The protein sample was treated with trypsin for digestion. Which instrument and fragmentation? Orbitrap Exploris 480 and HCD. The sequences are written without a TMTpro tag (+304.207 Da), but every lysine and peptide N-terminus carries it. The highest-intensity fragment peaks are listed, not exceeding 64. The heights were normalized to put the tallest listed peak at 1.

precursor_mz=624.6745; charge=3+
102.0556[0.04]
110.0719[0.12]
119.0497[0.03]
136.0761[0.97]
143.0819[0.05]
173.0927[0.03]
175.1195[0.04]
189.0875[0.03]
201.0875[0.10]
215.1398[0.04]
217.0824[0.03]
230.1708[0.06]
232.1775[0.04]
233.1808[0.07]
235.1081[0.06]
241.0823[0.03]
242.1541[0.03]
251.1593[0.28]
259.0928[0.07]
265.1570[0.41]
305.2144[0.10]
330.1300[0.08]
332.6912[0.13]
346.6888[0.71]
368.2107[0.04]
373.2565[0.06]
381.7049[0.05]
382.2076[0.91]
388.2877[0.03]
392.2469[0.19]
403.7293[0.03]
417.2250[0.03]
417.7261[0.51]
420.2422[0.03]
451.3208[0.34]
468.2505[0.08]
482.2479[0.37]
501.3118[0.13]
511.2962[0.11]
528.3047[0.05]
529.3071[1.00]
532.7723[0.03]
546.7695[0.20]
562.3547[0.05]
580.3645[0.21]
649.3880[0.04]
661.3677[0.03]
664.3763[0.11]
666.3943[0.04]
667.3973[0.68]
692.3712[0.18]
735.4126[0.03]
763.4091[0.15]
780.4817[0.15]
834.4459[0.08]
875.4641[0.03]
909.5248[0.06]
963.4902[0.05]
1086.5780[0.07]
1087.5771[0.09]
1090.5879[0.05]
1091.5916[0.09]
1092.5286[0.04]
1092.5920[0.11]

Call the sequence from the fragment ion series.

The precursor at m/z 624.6745 with charge 3+ has a neutral mass of 1871.002 Da.

From a start of water plus a proton (19.018), the y ions read from the C-terminal end:
y1 451.3208: +432.3030 = K(+304.21)
y2 580.3645: +129.0437 = E
y3 667.3973: +87.0328 = S
y4 780.4817: +113.0844 = L/I
y5 909.5248: +129.0431 = E
Between the last y ion and the whole peptide (MH+): 962.48 = a gap (residues unknown)

For the b series, read from the N-terminus and start from a proton (1.007):
b1 392.2469: +391.2396 = S with the terminal +304.21
b2 529.3071: +137.0602 = H
b3 692.3712: +163.0641 = Y
b4 763.4091: +71.0379 = A
b5 834.4459: +71.0368 = A
b6 963.4902: +129.0443 = E
b7 1092.5286: +129.0384 = E

Match = SHYAAEEISEK, mass (calc.) = 1870.992 Da. The masses do not tell L from I, so that choice is not read from the ladders.

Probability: 0.99
Fragment matches: 451.3208 = y1 | 580.3645 = y2 | 667.3973 = y3 | 780.4817 = y4 | 909.5248 = y5 | 392.2469 = b1 | 529.3071 = b2 | 265.1570 = b2^2+ | 692.3712 = b3 | 346.6888 = b3^2+ | 763.4091 = b4 | 382.2076 = b4^2+ | 834.4459 = b5 | 417.7261 = b5^2+ | 963.4902 = b6 | 482.2479 = b6^2+ | 1092.5286 = b7 | 546.7695 = b7^2+ | 562.3547 = y2-18 | 649.3880 = y3-18 | 1091.5916 = y7-18 | 511.2962 = b2-18 | 501.3118 = a2 | 664.3763 = a3 | 735.4126 = a4 | 143.0819 = int AA | 173.0927 = int AE-28 | 189.0875 = int SE-28 | 201.0875 = int AE | 217.0824 = int SE | 235.1081 = int YA | 241.0823 = int EE-18 | 259.0928 = int EE | 330.1300 = int AEE | 102.0556 = Imm-E | 110.0719 = Imm-H | 136.0761 = Imm-Y | 305.2144 = tag ion | 1092.5920 = y7-18 13C